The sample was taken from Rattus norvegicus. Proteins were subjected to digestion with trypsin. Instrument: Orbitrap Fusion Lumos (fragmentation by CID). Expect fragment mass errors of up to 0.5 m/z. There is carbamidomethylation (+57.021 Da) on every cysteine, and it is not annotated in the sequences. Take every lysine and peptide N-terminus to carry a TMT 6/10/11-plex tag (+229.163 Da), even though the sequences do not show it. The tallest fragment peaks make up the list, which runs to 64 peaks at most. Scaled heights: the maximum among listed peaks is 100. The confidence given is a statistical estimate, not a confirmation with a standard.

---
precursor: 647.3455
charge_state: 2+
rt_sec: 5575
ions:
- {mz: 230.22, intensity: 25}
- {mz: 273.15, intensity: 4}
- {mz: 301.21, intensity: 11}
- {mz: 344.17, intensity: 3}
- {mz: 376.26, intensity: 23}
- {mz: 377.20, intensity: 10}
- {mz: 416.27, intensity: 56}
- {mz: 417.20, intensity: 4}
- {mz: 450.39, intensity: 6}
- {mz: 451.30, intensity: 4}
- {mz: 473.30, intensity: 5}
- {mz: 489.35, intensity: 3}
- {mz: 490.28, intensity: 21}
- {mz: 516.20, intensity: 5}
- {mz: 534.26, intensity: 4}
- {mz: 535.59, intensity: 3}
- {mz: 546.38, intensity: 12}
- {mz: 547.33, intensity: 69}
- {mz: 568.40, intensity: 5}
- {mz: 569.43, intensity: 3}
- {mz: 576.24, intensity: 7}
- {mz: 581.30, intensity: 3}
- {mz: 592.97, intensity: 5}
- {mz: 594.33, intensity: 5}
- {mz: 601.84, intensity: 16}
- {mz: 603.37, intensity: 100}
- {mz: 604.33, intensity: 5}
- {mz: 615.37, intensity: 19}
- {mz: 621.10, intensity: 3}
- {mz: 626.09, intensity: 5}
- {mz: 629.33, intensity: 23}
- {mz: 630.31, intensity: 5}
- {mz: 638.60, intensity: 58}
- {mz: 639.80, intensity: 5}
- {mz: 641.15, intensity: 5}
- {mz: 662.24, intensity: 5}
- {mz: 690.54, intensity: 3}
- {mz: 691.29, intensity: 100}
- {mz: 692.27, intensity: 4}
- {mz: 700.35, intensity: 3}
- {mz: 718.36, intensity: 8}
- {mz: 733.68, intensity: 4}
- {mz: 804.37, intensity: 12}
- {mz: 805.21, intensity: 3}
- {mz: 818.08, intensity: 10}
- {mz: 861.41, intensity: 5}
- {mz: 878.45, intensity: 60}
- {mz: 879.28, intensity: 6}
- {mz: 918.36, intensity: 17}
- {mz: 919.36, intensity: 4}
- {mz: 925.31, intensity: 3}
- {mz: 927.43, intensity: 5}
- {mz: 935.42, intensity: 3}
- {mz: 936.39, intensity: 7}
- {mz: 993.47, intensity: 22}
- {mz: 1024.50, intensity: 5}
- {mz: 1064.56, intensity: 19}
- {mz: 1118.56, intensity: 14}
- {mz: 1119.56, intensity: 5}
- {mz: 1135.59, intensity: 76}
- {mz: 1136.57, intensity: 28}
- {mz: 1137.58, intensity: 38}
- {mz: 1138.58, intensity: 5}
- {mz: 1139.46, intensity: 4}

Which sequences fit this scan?
ADCDLNK (prob. 99%)

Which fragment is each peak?
y1 376.26
y2 490.28
y3 603.37
y4 718.36
y5 878.45
y6 993.47
b1 301.21
b2 416.27
b3 576.24
b4 691.29
b5 804.37
b6 918.36
y2-NH3 473.30
y4-H2O 700.35
y5-NH3 861.41
a1 273.15
prec-H2O 2+ 638.60
b2 M+1 417.20
y3 M+1 604.33
b4 M+1 692.27
b5 M+1 805.21
y5 M+1 879.28
b6 M+1 919.36

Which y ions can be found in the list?
y1, y2, y3, y4, y5 and y6.

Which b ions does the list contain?
b1, b2, b3, b4, b5 and b6.

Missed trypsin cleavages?
No.

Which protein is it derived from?
Cytosolic 10-formyltetrahydrofolate dehydrogenase (Aldh1l1, P28037), residues 684 to 690 (shared; other genes: 1).